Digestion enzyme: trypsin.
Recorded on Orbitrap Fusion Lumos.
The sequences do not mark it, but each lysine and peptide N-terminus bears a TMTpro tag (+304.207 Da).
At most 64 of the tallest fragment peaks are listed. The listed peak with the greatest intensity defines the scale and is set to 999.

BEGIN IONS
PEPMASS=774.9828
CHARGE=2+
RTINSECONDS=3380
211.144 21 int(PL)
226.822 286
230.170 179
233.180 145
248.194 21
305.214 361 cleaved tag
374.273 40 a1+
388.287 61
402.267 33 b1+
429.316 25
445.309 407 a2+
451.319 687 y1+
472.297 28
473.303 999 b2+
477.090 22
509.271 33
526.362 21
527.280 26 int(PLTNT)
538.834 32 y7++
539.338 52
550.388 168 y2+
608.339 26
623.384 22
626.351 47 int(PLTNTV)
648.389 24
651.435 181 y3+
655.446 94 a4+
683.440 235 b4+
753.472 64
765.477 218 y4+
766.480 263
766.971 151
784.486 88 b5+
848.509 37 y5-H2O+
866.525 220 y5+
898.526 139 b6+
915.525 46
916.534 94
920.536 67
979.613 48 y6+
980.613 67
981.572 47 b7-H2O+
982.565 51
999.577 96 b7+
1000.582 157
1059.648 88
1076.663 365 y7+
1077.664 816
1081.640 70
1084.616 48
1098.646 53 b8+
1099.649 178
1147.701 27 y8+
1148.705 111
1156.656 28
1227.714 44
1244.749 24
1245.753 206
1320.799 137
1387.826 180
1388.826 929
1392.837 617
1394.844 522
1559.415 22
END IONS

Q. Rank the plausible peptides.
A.
1. PAPLTNTVK (confidence 99%)

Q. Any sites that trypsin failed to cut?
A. It has none.

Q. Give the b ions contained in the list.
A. b1, b2, b4, b5, b6, b7 and b8.

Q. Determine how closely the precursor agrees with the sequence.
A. The m/z calculates to 774.9839, so the error is -1.4 ppm.

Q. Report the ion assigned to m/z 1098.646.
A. The signal at m/z 1098.646 corresponds to b8+, namely the first 8 residues (PAPLTNTV), charge 1+.